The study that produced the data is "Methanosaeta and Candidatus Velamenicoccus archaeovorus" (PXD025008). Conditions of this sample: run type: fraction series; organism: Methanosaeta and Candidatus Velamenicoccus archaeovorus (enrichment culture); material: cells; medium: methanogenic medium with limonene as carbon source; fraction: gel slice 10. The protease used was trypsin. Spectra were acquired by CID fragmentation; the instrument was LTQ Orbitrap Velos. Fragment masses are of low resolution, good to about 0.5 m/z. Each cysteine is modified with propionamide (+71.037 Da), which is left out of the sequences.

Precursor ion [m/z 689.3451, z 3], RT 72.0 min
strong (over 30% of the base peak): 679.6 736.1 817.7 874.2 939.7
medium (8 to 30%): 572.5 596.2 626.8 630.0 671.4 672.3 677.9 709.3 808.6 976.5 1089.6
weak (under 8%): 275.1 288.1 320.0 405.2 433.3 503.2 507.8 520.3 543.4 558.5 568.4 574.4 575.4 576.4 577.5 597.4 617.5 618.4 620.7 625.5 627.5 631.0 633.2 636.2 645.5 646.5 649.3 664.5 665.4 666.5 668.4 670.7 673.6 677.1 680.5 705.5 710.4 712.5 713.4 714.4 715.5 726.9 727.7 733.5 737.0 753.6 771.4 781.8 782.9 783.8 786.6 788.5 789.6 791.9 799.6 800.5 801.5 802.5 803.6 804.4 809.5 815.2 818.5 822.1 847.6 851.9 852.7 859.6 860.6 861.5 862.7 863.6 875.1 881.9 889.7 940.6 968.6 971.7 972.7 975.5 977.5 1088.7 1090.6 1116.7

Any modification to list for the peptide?
Nope.

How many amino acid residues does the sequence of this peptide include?
18 residues long.

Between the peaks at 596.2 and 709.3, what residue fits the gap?
The residue matching the gap of 113.1 is leucine or isoleucine (L/I), residue mass 113.1.

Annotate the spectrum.
817.7 y14^2 | 736.1 y13^2 | 679.6 y12^2 | 874.2 y15^2 | 939.7 y16^2 | 630.0 y11^2 | 626.8 y16^3 | 596.2 b5 | 808.6 y14-H2O^2 or b7 | 709.3 b6 | 572.5 y10^2 | 433.3 b4 | 320.0 b3 | 710.4 b6 isotope

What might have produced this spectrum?
1. GMMLYLVDENGIIFHTGR - 0.99

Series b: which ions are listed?
b3, b4, b5 and b6.

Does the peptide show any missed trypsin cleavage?
Zero missed sites.

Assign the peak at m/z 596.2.
The peak at m/z 596.2 is the ion b5, which here means the first 5 residues (GMMLY), charge 1+.

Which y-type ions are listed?
y10, y11, y12, y13, y14, y15 and y16.